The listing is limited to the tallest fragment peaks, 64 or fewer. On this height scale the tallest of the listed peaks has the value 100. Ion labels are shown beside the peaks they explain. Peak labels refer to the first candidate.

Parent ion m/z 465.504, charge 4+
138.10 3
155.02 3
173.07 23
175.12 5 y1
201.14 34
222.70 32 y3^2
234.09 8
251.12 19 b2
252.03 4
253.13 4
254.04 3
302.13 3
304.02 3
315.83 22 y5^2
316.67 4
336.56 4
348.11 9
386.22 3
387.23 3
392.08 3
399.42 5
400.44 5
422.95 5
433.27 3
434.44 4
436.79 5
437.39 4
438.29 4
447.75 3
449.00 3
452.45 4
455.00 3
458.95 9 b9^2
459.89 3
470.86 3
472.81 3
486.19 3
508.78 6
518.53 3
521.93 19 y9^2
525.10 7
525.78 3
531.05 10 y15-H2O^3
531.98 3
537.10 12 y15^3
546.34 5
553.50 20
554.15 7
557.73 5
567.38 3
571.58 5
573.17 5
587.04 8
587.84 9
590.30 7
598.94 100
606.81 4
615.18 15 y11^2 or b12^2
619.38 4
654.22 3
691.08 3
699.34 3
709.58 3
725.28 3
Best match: LHADGHSVVVVDADLRR [almost certain, 99%]
Calculated monoisotopic mass: 1857.9809 Da
Matched intensity: 27%
Observed mass: 1857.987 Da

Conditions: Biological source: Cutibacterium granulosum DSM 20700. enzyme=trypsin. MS instrument: Orbitrap Fusion Lumos | fragmentation: CID. Fragment m/z values are accurate only to about 0.5.